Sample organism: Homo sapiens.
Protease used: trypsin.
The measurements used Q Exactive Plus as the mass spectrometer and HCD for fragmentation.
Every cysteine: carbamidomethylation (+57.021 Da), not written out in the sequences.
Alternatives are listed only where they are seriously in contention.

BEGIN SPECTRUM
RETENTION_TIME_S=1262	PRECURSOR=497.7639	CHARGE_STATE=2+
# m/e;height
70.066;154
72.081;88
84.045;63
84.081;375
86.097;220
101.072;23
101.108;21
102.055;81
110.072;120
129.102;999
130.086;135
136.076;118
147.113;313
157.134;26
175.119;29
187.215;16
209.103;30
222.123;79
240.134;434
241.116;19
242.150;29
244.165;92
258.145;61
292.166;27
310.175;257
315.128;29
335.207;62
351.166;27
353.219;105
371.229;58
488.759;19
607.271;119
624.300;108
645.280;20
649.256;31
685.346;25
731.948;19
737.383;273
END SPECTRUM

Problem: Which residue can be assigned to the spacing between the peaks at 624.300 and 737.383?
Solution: The spacing comes out at 113.083. That corresponds to leucine or isoleucine (L/I), residue mass 113.084.

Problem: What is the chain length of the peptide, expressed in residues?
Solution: Its length is 8 residues.

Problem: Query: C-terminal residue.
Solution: It is lysine (K).

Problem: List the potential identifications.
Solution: EKIQGEYK - near certain

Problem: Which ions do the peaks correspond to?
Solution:
mz,ion
147.113,y1
310.175,y2
624.300,y5
737.383,y6
258.145,b2
371.229,b3
685.346,b6
129.102,y1-H2O
130.086,y1-NH3
292.166,y2-H2O
607.271,y5-NH3
240.134,b2-H2O
241.116,b2-NH3
353.219,b3-H2O
102.055,a1
488.759,precursor-H2O++
242.150,int IQ
315.128,int QGE
84.045,immonium E-H2O
84.081,immonium K-NH3
86.097,immonium L/I
101.072,immonium Q
101.108,immonium K
136.076,immonium Y

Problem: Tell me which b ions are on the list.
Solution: b2, b3 and b6.

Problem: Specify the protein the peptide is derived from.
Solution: ATP-dependent RNA helicase A (DHX9, Q08211), residues 192 to 199.